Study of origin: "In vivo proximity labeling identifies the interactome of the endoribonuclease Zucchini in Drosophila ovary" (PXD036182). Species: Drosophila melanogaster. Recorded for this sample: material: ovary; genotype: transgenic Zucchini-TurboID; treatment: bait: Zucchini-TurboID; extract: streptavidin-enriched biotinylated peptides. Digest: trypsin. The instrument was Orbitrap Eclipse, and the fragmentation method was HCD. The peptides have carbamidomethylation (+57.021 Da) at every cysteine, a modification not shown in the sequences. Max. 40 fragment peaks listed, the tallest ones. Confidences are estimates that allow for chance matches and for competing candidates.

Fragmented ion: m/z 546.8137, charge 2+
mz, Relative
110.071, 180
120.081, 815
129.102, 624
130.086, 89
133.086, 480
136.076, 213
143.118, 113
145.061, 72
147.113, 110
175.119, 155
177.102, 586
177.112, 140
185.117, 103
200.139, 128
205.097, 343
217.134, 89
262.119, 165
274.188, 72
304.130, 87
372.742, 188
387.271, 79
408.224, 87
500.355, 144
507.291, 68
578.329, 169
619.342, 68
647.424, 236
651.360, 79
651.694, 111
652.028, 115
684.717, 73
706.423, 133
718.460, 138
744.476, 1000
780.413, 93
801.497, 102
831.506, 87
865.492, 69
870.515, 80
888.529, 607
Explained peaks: y1 +R = 175.119, y2 +V = 274.188, y3 +I = 387.271, y4 +L = 500.355, y5 +F = 647.424, y6 +P = 744.476, y6 2+ = 372.742, y7 +S = 831.506, y8 +G = 888.529, b2 +GF = 205.097, b3 +G = 262.119, y8-H2O = 870.515, a2 = 177.102, internal GS = 145.061, Imm-F = 120.081
Top candidate: GFGSPFLIVR (prob. 99%)
Modified residues: none; Theoretical neutral mass: 1091.6128 Da; Intensity explained: 56%; Bond coverage: 8 of 9; From protein: Cytochrome c oxidase subunit 7C, mitochondrial (COX7C, Q7JW00); Residues: 51-60; Organism: Drosophila melanogaster; Neutral mass: 1091.613 Da